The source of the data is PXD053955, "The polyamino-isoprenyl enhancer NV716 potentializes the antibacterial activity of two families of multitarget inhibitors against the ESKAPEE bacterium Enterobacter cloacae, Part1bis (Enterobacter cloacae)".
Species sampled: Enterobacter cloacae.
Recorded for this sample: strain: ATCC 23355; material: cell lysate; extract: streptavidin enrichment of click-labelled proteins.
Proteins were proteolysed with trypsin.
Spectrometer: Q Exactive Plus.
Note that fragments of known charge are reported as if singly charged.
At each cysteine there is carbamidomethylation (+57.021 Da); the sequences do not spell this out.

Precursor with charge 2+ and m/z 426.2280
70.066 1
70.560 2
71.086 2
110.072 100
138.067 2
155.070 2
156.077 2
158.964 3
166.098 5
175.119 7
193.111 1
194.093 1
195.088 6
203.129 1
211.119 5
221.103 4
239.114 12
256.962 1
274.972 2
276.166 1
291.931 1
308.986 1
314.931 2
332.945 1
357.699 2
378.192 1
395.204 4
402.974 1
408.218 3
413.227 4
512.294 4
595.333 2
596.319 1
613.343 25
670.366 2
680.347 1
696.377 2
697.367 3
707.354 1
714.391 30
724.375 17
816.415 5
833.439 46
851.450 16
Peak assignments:
175.119  y1 +R
276.166  y2 +T
413.227  y3 +H
512.294  y4 +V
613.343  y5 +T
714.391  y6 +T
357.699  y6^2
239.114  b2 +HT
595.333  y5-H2O
596.319  y5-NH3
696.377  y6-H2O
697.367  y6-NH3
221.103  b2-H2O
211.119  a2
851.450  parent
110.072  Imm-H
Proposed peptide: HTTVHTR
How sure: 0.99
Monoisotopic mass: 850.4409 Da; Error: +0.6 ppm; Matched intensity: 65%; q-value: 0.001; Observed mass: 850.441 Da